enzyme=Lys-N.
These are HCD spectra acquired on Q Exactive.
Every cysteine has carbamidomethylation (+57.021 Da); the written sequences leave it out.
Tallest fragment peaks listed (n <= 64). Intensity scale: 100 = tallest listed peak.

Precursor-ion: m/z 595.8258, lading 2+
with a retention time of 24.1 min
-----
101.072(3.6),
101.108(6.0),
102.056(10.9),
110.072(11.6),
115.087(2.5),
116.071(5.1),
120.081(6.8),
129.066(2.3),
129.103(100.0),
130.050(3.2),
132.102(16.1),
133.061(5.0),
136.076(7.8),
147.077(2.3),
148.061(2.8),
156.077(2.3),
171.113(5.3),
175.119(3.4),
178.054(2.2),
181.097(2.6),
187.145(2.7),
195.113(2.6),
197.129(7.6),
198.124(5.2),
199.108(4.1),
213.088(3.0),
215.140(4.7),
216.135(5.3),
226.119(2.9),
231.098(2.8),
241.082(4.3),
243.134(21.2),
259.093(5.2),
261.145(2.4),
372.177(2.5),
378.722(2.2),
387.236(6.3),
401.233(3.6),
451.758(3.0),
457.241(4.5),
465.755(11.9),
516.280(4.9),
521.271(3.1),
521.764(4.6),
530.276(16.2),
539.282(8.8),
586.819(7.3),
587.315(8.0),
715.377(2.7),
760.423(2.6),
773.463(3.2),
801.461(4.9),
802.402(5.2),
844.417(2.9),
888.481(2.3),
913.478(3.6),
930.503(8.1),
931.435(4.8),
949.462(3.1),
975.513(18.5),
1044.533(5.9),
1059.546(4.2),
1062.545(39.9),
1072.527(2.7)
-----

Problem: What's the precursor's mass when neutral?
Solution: From (m/z − 1.00728) × 2 we get 1189.637 Da.

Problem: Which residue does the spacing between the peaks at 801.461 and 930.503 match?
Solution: The peaks are 129.042 apart, matching glutamate (E) with residue mass 129.043.

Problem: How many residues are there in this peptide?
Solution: It contains 10 residues.

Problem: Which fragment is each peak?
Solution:
mz,ion
132.102,y1
261.145,y2
760.423,y6
888.481,y7
975.513,y8
1062.545,y9
216.135,b2
801.461,b7
401.233,b7(2+)
930.503,b8
465.755,b8(2+)
1059.546,b9
530.276,b9(2+)
243.134,y2-H2O
372.177,y3-H2O
1044.533,y9-H2O
198.124,b2-H2O
199.108,b2-NH3
913.478,b8-NH3
457.241,b8-NH3(2+)
521.271,b9-H2O(2+)
521.764,b9-NH3(2+)
101.108,a1
773.463,a7
586.819,p-H2O(2+)
187.145,int. TI-CO
197.129,int. TI-H2O
215.140,int. TI
231.098,int. EE-CO
241.082,int. EE-H2O
259.093,int. EE
101.072,immonium Q
102.056,immonium E
587.315,p-H2O(2+) M+1

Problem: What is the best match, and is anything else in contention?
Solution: KSSQRTIEEL
Confidence: 99%

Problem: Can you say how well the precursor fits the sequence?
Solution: Error +5.7 ppm vs. calculated m/z 595.8224.

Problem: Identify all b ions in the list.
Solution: b2, b7, b8 and b9.

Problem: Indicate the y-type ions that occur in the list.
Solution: y1, y2, y6, y7, y8 and y9.

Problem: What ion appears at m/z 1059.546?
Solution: Ion: b9. m/z: 1059.546. Corresponds to the first 9 residues (KSSQRTIEE), charge 1+.